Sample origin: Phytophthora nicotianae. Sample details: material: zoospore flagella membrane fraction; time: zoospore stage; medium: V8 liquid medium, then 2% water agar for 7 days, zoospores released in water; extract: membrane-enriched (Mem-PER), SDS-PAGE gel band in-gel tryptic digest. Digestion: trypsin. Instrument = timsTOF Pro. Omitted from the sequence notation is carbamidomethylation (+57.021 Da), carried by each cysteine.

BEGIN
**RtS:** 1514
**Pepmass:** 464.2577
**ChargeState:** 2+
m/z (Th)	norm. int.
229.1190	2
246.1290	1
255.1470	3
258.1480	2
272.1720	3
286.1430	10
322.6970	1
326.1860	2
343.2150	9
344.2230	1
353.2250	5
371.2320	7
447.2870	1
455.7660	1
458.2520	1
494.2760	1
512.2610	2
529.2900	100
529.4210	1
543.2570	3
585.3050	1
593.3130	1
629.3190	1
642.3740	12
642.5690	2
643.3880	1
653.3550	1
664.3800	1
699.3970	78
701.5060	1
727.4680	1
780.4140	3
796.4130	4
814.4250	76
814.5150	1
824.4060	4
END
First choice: LDGIWAPR
Reliability: 99%
Competing matches: none close
Elemental formula: C43H66N12O11
Precursor error: +3.7 ppm
Intensity explained: 85%
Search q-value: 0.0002
Protein's organism: Phytophthora nicotianae
Observed mass: 926.501 Da
Labelled peaks: 229.1190 b2+, 255.1470 y2-NH3+, 258.1480 a3+, 272.1720 y2+, 286.1430 b3+, 326.1860 y3-NH3+, 512.2610 y4-NH3+, 529.2900 y4+, 585.3050 b5+, 642.3740 y5+, 699.3970 y6+, 796.4130 y7-H2O+, 814.4250 y7+